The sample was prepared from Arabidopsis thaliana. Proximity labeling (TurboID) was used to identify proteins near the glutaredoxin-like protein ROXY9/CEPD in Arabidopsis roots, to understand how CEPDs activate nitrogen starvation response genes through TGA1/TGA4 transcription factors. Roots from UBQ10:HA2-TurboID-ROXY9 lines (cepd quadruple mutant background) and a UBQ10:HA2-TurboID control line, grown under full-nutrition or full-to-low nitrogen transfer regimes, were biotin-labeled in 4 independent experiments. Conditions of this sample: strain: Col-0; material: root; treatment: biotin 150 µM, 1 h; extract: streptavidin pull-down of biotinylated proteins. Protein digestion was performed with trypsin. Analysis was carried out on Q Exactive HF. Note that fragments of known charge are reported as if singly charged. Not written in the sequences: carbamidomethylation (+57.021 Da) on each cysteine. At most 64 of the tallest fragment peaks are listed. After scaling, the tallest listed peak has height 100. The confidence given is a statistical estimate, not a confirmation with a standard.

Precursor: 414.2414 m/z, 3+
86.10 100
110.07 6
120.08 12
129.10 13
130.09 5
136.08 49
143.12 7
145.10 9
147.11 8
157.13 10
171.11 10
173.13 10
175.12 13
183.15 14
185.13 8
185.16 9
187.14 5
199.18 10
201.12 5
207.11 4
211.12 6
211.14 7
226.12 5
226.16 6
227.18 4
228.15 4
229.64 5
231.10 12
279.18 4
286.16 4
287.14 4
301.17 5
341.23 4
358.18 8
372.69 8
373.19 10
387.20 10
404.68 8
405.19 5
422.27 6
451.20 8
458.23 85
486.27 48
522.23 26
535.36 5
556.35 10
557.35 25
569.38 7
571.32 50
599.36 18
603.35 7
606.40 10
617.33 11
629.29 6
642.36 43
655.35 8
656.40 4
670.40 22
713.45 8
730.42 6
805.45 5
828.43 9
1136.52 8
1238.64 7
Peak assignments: [(231.10, "y2 +PD"), (387.20, "y3 +R"), (458.23, "y4 +A"), (571.32, "y5 +L"), (286.16, "y5 2+"), (642.36, "y6 +A"), (226.16, "b2 +KP"), (373.19, "b3 +M[Oxidation]"), (486.27, "b4 +I"), (599.36, "b5 +L"), (670.40, "b6 +A"), (422.27, "b4-CH4SO"), (535.36, "b5-CH4SO"), (606.40, "b6-CH4SO"), (157.13, "int LA-CO"), (185.13, "int LA"), (199.18, "int IL-CO"), (227.18, "int IL"), (228.15, "int AR"), (341.23, "int LAR"), (358.18, "int PM[Oxidation]I"), (86.10, "Imm-L/I")]
Possible peptides:
  KPM[Oxidation]ILALARPD | very strong, 99%
Modified residues: oxidation on M3 | Precursor error: +1.2 ppm | Explained intensity: 55% | Cleavages seen: 8 of 10 | Observed mass: 1239.702 Da | Specificity: one end was not made by the enzyme | Order taken from the database: K1-P2, P10-D11